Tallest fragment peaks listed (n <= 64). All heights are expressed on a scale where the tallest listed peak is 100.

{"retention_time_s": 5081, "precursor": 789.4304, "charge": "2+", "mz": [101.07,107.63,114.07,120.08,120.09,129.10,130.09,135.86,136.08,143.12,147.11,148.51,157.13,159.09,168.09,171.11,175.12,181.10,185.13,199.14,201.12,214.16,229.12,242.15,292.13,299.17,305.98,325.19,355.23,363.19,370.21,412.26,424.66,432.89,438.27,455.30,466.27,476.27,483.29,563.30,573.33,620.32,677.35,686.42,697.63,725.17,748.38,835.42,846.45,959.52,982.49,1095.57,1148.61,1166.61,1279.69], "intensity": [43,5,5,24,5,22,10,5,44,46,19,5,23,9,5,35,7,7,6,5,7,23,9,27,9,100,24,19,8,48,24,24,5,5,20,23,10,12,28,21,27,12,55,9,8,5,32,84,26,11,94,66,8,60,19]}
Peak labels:
y1: 147.11
y3: 363.19
y4: 476.27
y5: 563.30
y6: 620.32
y7: 677.35
y8: 748.38
y9: 835.42
y10: 982.49
y11: 1095.57
y12: 1166.61
y13: 1279.69
b2: 171.11
b3: 299.17
b4: 412.26
b5: 483.29
y1-H2O: 129.10
y1-NH3: 130.09
b5-NH3: 466.27
a2: 143.12
a5: 455.30
internal-IA-CO: 157.13
internal-IA: 185.13
internal-SI: 201.12
internal-IQ-CO: 214.16
internal-IQ: 242.15
internal-IQI: 355.23
Imm-Q: 101.07
Imm-F: 120.08
Likeliest peptide: GIQIALFSAGGSISEK
ID confidence: 99%
Alternative assignments: none close
Monoisotopic mass: 1576.8461 Da | Bonds covered: 13 of 15 | Observed mass: 1576.846 Da | Order not fixed by the main ion series: G1-I2, S14-E15

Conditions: Species sampled: Clostridioides difficile 630. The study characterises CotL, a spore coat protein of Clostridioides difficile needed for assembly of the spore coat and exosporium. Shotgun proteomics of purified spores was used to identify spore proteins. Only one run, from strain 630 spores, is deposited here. Proteins were subjected to digestion with trypsin. Note that the data were acquired on Q Exactive HF with HCD fragmentation.